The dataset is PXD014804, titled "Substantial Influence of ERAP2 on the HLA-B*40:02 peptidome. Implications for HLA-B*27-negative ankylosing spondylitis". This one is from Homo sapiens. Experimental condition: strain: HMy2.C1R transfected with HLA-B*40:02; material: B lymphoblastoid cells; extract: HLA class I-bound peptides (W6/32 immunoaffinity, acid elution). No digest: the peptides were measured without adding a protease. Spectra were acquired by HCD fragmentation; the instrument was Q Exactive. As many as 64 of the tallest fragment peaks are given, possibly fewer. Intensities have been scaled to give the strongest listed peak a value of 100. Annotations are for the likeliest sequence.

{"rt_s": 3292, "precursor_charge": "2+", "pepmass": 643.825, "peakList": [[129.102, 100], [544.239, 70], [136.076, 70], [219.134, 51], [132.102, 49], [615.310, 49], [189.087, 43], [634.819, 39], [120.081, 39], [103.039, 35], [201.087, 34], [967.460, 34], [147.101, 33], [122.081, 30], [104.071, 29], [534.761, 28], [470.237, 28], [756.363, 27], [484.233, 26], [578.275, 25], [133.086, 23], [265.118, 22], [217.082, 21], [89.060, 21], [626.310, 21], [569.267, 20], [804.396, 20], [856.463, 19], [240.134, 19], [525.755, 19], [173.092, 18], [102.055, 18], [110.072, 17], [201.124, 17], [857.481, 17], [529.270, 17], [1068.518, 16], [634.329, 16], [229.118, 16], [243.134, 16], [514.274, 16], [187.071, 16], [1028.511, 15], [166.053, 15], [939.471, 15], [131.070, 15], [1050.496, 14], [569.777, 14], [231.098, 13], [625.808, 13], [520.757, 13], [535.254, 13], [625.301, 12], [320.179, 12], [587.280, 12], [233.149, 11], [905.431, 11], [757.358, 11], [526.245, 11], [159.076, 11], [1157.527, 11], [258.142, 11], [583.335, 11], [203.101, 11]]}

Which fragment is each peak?
136.076 (immonium Y), 219.134 (y2), 132.102 (y1), 634.819 (precursor-H2O 2+), 120.081 (immonium F), 967.460 (b7), 534.761 (b8 2+), 484.233 (b7 2+), 578.275 (b9 2+), 569.267 (b9-H2O 2+), 804.396 (b6), 240.134 (b2-H2O), 525.755 (b8-H2O 2+), 102.055 (immonium E), 201.124 (y2-H2O), 529.270 (b4), 1068.518 (b8), 939.471 (a7), 1050.496 (b8-H2O), 320.179 (y3), 526.245 (b8-NH3 2+), 258.142 (b2)

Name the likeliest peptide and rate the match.
KERDQFYTSL
Conf.: almost certain

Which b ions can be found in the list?
b2, b4, b6, b7, b8 and b9.